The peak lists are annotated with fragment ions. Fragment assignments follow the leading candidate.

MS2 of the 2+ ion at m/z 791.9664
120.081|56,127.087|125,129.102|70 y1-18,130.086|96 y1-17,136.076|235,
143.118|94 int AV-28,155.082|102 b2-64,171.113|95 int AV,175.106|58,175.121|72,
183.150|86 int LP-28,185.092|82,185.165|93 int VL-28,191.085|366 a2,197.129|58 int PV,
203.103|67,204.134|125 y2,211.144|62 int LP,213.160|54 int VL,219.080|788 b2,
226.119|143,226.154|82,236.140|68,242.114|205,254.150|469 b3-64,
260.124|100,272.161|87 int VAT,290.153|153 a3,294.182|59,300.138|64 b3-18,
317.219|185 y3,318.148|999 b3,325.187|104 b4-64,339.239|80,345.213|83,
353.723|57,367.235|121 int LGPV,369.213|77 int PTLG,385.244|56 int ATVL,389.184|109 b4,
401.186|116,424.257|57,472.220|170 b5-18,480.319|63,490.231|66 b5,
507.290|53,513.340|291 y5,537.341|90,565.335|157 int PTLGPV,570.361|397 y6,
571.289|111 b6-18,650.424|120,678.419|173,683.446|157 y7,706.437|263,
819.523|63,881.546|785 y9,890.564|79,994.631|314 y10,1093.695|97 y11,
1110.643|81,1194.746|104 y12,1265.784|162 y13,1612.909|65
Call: M[+15.9949]AVATVLPTLGPVLGK
P(correct): 99%
Other contenders: none
Chemical formula: C72H127N17O20S
Calculated mass: 1581.9164 Da
Error: +1.2 ppm
Share of listed intensity explained: 72%
Cleavages seen: 11 of 15
Species: Salpingoeca rosetta
Observed mass: 1581.918 Da
Order not fixed by the main ion series: M1-A2, P8-T9, P12-V13, G15-K16
Apparently also in the isolation window: TTGIVLDSGDGVTHTVPIYEGYALPHAILR, charge 4, m/z 792.17; its peaks: y1 = 175.121, b2 = 203.103, b3 = 260.124, y6 = 706.437, y7 = 819.523, y10 = 1110.643

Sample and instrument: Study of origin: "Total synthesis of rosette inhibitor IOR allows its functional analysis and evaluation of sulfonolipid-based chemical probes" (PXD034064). Digested with trypsin.